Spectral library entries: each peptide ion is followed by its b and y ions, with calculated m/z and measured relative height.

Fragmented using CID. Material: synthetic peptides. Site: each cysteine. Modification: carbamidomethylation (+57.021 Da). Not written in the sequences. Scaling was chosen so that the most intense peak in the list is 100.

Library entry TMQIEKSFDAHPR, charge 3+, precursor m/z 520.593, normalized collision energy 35
175.119 -- 1.0 y1
205.119 -- 12.0 y3++
233.095 -- 6.0 b2
240.638 -- 7.0 y4++
272.172 -- 8.0 y2
298.151 -- 2.0 y5++
361.154 -- 5.0 b3
371.685 -- 2.0 y6++
409.231 -- 4.0 y3
415.201 -- 2.0 y7++
474.238 -- 3.0 b4
479.249 -- 6.0 y8++
480.268 -- 7.0 y4
540.755 -- 1.0 b9++
543.770 -- 12.0 y9++
595.295 -- 7.0 y5
600.312 -- 42.0 y10++
603.281 -- 2.0 b5
644.803 -- 5.0 b11++
664.341 -- 100.0 y11++
729.862 -- 4.0 y12++
742.363 -- 2.0 y6
818.408 -- 2.0 b7
829.395 -- 2.0 y7
1080.503 -- 4.0 b9

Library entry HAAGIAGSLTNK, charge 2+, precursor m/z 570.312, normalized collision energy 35
209.103 -- 38.5 b2
261.156 -- 7.7 y2
280.140 -- 7.7 b3
310.174 -- 1.9 y6++
337.162 -- 9.6 b4
362.203 -- 7.7 y3
440.238 -- 9.6 b10++
450.246 -- 28.9 b5
475.287 -- 7.7 y4
497.259 -- 9.6 b11++
501.783 -- 3.8 y11++
521.283 -- 32.7 b6
562.320 -- 100.0 y5
578.305 -- 3.8 b7
619.341 -- 25.0 y6
665.337 -- 11.5 b8
690.378 -- 40.4 y7
778.421 -- 9.6 b9
803.462 -- 7.7 y8
860.484 -- 53.9 y9
879.468 -- 11.5 b10
931.521 -- 84.6 y10
993.511 -- 15.4 b11
1002.558 -- 32.7 y11

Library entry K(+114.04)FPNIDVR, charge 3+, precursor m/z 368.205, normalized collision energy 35
175.119 -- 5.0 y1
195.111 -- 4.0 y3++
244.137 -- 2.0 b3++
251.653 -- 14.0 y4++
274.187 -- 47.0 y2
301.158 -- 13.0 b4++
357.201 -- 100.0 y6++
389.214 -- 84.0 y3
390.214 -- 55.0 b2
415.214 -- 13.0 b6++
487.266 -- 2.0 b3
502.298 -- 18.0 y4
601.309 -- 37.0 b4
616.341 -- 3.0 y5
713.394 -- 8.0 y6
714.393 -- 4.0 b5

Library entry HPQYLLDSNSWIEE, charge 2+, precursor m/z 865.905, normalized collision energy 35
277.103 -- 8.0 y2
390.187 -- 10.0 y3
477.738 -- 2.0 b8++
526.241 -- 6.0 b4
534.759 -- 4.0 b9++
576.266 -- 12.0 y4
578.275 -- 8.0 b10++
639.325 -- 10.0 b5
663.298 -- 4.0 y5
671.315 -- 16.0 b11++
727.857 -- 36.0 b12++
752.409 -- 46.0 b6
777.341 -- 12.0 y6
792.378 -- 100.0 b13++
954.468 -- 8.0 b8
979.400 -- 14.0 y8
1068.511 -- 10.0 b9
1092.484 -- 8.0 y9
1155.543 -- 12.0 b10
1205.568 -- 4.0 y10
1341.622 -- 26.0 b11
1454.706 -- 36.0 b12